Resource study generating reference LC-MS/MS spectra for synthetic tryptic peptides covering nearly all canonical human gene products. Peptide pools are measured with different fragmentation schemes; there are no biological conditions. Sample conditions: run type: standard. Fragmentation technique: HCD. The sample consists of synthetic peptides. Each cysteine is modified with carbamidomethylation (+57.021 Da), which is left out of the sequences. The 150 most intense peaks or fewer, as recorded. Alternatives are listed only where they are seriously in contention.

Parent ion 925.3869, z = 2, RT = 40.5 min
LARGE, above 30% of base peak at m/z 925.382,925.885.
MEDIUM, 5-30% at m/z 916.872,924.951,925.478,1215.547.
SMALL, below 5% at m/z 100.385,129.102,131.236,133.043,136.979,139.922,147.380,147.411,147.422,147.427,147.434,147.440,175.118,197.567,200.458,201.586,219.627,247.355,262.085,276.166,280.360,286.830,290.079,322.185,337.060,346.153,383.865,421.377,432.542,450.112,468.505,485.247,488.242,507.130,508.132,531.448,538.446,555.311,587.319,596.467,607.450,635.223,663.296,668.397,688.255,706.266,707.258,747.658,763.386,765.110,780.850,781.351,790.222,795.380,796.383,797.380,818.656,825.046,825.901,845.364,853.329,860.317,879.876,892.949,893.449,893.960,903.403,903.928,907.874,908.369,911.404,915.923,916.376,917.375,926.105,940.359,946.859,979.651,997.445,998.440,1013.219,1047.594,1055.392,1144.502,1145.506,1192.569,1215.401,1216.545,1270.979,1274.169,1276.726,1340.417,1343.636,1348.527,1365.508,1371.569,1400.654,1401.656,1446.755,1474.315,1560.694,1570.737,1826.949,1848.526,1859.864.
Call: CECGKAFSDFYYFR
Certainty: very strong
Other contenders: none in contention
Modifications: only the fixed ones | Elemental formula: C84H112N20O24S2 | Calculated monoisotopic mass: 1848.7600 Da | Share of listed intensity explained: 81% | Neutral mass: 1848.759 Da | Residues the ladder does not order: F10-Y11
Fragment ions:
a1: 133.043
y1: 175.118
a2: 262.085
b2: 290.079
y2: 322.185
int(CGK): 346.153
b3: 450.112
y3: 485.247
b4: 507.130
b4 iso1: 508.132
b5: 635.223
b6-H2O: 688.255
b6: 706.266
y12^2: 780.850
y12^2 iso1: 781.351
y5: 795.380
y5 iso1: 796.383
y13^2: 845.364
b7: 853.329
parent-H2O^2: 916.376
parent-NH3^2: 916.872
parent-NH3^2 iso1: 917.375
parent^2: 925.382
parent^2 iso1: 925.885
b8: 940.359
y7: 997.445
y7 iso1: 998.440
b9: 1055.392
y8: 1144.502
y8 iso1: 1145.506
y9: 1215.547
y9 iso1: 1216.545
y10: 1343.636
b11: 1365.508
y11: 1400.654
y11 iso1: 1401.656
y12: 1560.694